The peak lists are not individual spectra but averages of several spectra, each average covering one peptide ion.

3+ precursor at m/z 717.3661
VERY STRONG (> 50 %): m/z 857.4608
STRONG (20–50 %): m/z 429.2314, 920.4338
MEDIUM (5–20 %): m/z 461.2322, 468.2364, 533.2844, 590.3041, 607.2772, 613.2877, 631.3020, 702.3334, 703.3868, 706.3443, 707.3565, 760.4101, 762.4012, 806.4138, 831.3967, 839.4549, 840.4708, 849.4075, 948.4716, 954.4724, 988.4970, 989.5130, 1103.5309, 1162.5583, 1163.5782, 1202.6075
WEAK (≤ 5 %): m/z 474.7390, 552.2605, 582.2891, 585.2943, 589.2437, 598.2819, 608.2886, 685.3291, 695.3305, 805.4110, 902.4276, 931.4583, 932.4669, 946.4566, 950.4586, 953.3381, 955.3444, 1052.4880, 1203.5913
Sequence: ELPGAYAFVVDMPGLGTGDIK
Estimated probability: 0.99
Modified residues: none
Formula: C98H152N22O30S
Calculated mass: 2149.0765 Da
Intensity explained: 74%
Protein's organism: Zea mays
Annotated peaks: y5 (533.2844), y6 (590.3041), y7 (703.3868), y8 (760.4101), y9 (857.4608), y9^2 (429.2314), y10 (988.4970), y11 (1103.5309), y11^2 (552.2605), y12 (1202.6075), y19^2 (954.4724), b5 (468.2364), b6 (631.3020), b7 (702.3334), b8 (849.4075), b9 (948.4716), b11 (1162.5583), y9-H2O (839.4549), b6-H2O (613.2877), b8-H2O (831.3967), int. FVVD (461.2322), int. PGAYAF (607.2772), int. PGAYAF 13C (608.2886), y9-H2O 13C (840.4708), y10 13C (989.5130), b11 13C (1163.5782), y12 13C (1203.5913)

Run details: The specimen is from Zea mays. Fragmentation by CID.